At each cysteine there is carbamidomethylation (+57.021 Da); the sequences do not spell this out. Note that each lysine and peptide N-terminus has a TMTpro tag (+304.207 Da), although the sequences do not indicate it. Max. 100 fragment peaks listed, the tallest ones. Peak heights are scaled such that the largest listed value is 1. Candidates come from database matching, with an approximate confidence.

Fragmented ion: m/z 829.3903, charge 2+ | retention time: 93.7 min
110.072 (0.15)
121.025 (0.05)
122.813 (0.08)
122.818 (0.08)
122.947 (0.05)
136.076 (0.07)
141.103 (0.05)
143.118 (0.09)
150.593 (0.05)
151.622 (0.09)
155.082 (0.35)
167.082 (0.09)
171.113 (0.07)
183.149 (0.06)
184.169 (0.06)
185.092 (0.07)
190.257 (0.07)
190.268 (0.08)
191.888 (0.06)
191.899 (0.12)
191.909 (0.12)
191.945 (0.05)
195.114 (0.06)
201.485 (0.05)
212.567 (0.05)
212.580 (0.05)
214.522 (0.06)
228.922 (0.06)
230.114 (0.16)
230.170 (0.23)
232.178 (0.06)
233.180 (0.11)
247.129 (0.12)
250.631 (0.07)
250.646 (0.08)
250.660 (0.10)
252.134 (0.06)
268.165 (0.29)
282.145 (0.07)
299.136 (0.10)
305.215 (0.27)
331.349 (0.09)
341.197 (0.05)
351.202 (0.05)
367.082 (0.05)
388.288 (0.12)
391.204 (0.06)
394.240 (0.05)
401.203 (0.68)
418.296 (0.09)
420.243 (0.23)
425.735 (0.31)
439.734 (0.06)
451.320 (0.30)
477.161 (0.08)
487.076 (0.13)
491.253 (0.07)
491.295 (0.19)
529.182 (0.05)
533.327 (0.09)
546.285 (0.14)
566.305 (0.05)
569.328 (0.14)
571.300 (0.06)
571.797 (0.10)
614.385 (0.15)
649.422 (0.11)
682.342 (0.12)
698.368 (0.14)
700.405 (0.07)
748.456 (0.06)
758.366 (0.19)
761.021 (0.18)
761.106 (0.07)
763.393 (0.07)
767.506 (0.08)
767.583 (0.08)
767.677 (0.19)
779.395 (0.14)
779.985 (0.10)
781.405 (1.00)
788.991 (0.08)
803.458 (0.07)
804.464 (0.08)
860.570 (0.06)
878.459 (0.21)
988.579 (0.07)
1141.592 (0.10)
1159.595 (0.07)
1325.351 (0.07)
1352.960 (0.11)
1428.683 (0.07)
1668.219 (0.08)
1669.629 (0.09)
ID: TYET[+79.9663]PPPSPGLD [99%]
PTMs: phosphorylation on T4 | Monoisotopic mass: 1656.7609 Da | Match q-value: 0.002 | Protein's organism: Mus musculus | Observed mass: 1656.766 Da | Order not shown by the fragments: T1-Y2, P6-S8, P9-G10, L11-D12
Annotation:
* 247.129 = y2
* 401.203 = y4
* 682.342 = y7
* 779.395 = y8
* 569.328 = b2
* 698.368 = b3
* 781.405 = b4-H3PO4
* 878.459 = b5-H3PO4
* 1159.595 = b8-H3PO4
* 268.165 = int(PGL)
* 282.145 = int(PPS)
* 136.076 = imm. Y
* 305.215 = tag ion

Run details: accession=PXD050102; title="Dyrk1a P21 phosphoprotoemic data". Source organism: Mus musculus. Protease used: trypsin. The instrument in this experiment was Orbitrap Fusion; ions were fragmented by HCD.